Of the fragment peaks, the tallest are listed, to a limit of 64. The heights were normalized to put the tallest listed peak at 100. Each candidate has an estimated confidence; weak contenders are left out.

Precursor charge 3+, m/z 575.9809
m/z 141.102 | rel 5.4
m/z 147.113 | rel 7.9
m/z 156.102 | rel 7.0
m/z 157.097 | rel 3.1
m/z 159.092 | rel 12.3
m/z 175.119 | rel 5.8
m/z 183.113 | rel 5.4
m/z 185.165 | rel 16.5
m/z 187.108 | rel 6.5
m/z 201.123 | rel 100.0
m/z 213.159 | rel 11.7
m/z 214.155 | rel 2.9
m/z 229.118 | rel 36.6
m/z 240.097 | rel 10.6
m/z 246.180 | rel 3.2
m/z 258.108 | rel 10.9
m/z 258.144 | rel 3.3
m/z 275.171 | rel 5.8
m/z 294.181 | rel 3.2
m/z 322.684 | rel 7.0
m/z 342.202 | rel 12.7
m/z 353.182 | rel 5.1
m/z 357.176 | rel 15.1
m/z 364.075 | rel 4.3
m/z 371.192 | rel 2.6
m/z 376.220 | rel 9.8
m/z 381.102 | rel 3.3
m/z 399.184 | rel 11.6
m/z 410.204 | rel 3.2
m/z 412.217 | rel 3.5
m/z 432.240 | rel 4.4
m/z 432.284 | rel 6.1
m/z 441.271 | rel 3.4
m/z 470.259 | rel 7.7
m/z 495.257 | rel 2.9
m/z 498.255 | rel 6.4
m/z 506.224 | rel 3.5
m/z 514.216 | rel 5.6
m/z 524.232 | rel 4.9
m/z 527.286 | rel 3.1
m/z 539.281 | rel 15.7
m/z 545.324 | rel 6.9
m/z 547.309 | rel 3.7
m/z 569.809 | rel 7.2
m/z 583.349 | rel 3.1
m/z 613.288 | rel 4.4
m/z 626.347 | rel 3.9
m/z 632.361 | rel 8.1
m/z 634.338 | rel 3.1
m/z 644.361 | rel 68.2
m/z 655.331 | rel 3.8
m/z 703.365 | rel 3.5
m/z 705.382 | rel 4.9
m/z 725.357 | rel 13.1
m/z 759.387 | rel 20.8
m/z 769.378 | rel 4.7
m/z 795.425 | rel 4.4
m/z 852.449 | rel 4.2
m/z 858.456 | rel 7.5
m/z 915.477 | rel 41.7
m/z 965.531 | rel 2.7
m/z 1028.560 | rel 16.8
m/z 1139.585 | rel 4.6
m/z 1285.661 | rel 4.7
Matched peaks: 147.113 = y1; 157.097 = GV internal; 185.165 = IV-CO internal; 201.123 = a2; 213.159 = IV internal; 229.118 = b2; 240.097 = EQ-H2O internal; 246.180 = y2; 258.108 = EQ internal; 322.684 = y5++; 342.202 = b3; 357.176 = VEQ internal; 371.192 = y6-H2O++; 399.184 = PDK[Carboxymethyl] internal; 432.284 = y3; 441.271 = b4; 470.259 = IVEQ internal; 498.255 = PDK[Carboxymethyl]V internal; 514.216 = DPDK[Carboxymethyl] internal; 547.309 = y4; 569.809 = y10-H2O++; 626.347 = y5-H2O; 644.361 = y5; 759.387 = y6; 858.456 = y7; 915.477 = y8; 1028.560 = y9; 1139.585 = y10-NH3; 1285.661 = y11
Hits:
#1 DIIVEQLGVDPDK[Carboxymethyl]VK: 75%
#2 anything else: 25%

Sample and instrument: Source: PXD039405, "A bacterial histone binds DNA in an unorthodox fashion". The protease used was trypsin. Fragmentation used: HCD.